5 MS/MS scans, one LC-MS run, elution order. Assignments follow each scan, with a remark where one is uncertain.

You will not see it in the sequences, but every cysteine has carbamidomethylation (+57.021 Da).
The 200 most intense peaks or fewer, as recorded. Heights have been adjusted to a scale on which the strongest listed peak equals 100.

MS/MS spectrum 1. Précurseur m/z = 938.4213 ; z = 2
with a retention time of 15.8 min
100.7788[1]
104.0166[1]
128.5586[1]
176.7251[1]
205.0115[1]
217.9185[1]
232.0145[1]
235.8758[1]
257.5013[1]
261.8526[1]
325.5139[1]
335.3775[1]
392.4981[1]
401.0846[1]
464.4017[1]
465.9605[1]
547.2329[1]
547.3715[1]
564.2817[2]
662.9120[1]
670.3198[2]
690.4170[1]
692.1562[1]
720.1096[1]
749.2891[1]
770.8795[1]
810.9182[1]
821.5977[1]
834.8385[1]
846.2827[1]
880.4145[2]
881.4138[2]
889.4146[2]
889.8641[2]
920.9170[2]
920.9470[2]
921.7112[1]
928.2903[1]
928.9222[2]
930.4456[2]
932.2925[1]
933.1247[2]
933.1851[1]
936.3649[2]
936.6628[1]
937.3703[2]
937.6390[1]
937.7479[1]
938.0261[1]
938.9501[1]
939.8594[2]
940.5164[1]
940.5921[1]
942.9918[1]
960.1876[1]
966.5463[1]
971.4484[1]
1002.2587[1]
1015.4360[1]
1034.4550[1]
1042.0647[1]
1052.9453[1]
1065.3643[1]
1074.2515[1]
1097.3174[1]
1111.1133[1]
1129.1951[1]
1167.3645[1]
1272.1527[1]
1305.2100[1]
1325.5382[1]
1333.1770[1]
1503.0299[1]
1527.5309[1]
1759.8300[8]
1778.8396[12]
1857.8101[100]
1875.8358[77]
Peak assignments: -
Call: unidentified
Neutral mass: 1874.828 Da

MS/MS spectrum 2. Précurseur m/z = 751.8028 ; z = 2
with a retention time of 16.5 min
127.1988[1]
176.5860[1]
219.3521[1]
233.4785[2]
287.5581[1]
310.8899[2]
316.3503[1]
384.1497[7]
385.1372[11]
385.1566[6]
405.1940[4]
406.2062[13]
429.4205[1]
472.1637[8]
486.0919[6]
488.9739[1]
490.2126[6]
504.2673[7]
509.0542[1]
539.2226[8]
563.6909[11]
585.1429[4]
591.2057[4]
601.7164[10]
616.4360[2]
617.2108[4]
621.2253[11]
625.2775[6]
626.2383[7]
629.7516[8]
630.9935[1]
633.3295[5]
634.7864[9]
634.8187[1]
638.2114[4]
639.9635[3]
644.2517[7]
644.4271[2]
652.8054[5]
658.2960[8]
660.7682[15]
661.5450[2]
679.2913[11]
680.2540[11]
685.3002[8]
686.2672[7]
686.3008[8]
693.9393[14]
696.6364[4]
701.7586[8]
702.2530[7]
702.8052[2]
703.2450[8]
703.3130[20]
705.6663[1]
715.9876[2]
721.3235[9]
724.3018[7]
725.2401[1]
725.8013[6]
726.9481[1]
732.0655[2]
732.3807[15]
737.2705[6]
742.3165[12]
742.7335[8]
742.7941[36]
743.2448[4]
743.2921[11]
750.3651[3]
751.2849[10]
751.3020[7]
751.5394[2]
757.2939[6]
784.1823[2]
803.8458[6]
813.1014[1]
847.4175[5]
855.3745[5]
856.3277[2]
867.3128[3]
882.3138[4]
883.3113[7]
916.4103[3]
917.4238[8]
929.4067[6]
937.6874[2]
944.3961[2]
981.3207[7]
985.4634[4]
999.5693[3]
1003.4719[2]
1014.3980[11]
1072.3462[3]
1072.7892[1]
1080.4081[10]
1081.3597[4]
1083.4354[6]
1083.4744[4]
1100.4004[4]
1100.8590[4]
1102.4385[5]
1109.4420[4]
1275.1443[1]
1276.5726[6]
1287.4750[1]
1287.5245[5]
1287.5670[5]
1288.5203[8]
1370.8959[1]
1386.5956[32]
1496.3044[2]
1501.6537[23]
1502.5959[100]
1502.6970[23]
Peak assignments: -
Call: unidentified
Neutral mass: 1501.591 Da

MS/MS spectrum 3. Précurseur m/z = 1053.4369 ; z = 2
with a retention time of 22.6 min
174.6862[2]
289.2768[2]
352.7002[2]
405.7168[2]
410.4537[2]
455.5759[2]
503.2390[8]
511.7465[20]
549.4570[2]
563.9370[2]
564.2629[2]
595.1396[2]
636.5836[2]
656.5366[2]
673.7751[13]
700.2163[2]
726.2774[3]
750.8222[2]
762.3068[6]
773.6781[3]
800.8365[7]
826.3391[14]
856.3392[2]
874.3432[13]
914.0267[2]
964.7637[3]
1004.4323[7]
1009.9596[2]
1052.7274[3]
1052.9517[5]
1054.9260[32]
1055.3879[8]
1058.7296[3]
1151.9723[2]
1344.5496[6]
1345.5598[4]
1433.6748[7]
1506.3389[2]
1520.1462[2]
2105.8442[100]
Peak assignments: -
Call: unknown
Neutral mass: 2104.859 Da

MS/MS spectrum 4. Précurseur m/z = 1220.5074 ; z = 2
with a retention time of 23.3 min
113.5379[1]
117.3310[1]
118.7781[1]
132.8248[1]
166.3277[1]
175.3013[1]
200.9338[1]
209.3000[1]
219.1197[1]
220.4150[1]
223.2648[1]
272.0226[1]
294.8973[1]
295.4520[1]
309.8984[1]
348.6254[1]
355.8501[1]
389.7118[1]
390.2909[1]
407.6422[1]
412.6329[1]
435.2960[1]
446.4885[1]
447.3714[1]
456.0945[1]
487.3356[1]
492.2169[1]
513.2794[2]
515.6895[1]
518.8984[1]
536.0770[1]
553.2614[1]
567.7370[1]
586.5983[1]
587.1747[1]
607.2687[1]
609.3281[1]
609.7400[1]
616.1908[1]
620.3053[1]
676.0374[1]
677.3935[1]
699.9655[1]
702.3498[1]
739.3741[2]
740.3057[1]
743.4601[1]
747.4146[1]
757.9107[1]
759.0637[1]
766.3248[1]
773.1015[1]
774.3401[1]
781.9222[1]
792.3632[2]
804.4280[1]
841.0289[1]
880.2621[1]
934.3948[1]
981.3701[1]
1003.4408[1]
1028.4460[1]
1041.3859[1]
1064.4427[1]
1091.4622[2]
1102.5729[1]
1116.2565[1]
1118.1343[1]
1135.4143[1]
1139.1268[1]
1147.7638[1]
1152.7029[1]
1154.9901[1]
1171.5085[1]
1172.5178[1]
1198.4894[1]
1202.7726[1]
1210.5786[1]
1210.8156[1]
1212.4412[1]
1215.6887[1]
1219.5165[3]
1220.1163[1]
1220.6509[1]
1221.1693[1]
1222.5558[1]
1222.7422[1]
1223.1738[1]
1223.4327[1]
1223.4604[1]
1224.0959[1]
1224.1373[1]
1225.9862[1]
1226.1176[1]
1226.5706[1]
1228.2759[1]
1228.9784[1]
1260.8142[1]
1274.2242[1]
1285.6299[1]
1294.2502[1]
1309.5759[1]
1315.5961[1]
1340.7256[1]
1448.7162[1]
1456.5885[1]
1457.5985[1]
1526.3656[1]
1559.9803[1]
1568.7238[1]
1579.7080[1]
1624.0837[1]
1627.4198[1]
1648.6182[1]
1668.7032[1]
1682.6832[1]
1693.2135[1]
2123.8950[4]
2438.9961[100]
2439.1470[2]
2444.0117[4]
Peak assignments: -
Call: unassigned
Neutral mass: 2439.000 Da

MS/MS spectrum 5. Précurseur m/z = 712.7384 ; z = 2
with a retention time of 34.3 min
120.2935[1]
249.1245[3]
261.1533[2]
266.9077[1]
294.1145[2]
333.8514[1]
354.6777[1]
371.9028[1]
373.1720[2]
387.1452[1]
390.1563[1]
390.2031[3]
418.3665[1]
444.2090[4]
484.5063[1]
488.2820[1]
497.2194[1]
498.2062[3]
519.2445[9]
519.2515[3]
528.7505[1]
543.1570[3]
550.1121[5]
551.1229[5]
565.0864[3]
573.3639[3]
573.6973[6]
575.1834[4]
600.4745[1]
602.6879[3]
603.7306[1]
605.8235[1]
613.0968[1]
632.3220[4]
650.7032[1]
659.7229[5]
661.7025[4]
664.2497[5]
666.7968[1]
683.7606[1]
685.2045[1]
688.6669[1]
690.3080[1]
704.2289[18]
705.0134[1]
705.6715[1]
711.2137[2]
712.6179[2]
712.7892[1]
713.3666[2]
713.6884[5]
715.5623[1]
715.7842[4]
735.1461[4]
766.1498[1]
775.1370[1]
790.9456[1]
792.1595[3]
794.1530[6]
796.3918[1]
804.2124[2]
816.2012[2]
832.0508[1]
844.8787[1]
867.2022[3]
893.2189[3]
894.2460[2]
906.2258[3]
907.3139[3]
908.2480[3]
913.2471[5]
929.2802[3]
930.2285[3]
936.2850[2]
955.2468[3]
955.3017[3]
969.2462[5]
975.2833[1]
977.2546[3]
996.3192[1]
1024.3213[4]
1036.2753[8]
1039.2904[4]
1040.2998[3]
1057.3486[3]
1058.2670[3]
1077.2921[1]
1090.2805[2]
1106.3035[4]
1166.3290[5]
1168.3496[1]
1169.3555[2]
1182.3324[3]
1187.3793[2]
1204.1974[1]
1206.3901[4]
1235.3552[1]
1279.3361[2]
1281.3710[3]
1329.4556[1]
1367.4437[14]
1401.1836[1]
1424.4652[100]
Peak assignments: -
Call: none found
Neutral mass: 1423.462 Da

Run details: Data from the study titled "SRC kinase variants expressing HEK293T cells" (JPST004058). Origin (species): Homo sapiens. Sample details: strain: HEK293T; material: cell lysate; extract: TiO2 phosphopeptide enrichment. Peptides were generated by digestion with trypsin.